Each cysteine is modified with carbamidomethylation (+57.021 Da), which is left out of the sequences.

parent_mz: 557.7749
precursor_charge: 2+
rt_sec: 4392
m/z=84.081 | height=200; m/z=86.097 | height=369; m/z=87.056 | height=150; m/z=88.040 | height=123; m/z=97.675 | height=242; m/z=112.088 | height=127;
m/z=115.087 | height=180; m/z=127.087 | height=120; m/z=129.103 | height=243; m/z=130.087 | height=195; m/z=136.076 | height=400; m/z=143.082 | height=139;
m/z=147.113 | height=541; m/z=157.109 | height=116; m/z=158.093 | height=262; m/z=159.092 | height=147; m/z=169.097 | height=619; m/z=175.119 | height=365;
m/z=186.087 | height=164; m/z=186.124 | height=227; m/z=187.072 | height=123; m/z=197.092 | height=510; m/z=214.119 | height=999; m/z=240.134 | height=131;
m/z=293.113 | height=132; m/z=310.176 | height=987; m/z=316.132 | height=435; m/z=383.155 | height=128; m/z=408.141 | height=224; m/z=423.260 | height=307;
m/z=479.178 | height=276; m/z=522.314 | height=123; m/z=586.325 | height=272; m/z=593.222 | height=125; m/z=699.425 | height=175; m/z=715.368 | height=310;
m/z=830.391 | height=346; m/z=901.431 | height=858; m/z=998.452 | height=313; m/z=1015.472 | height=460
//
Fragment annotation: 147.113 -> y1 +K | 310.176 -> y2 +Y | 423.260 -> y3 +I | 586.325 -> y4 +Y | 715.368 -> y5 +E | 830.391 -> y6 +D | 901.431 -> y7 +A | 1015.472 -> y8 +N | 214.119 -> b2 +VN | 129.103 -> y1-H2O | 130.087 -> y1-NH3 | 998.452 -> y8-NH3 | 197.092 -> b2-NH3 | 383.155 -> b4-NH3 | 186.124 -> a2 | 158.093 -> internal-NA-CO | 186.087 -> internal-NA | 187.072 -> internal-AD | 293.113 -> internal-EY | 408.141 -> internal-DEY | 479.178 -> internal-ADEY | 84.081 -> imm(K-NH3) | 86.097 -> imm(L/I) | 87.056 -> imm(N) | 88.040 -> imm(D) | 136.076 -> imm(Y)
Likeliest peptide: VNADEYIYK (confident)
Elemental formula: C51H75N11O17 | Monoisotopic mass: 1113.5342 Da | Precursor mass error: +0.9 ppm | Intensity explained: 75% | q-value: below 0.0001 | Measured neutral mass: 1113.535 Da | Stretches of unproven order: none

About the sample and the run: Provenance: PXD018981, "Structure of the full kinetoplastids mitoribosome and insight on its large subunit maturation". Organisms in this study: Leishmania tarentolae and Trypanosoma cruzi cruzi. The digest was prepared with trypsin. Tandem mass spectra were obtained on Q Exactive by means of HCD fragmentation.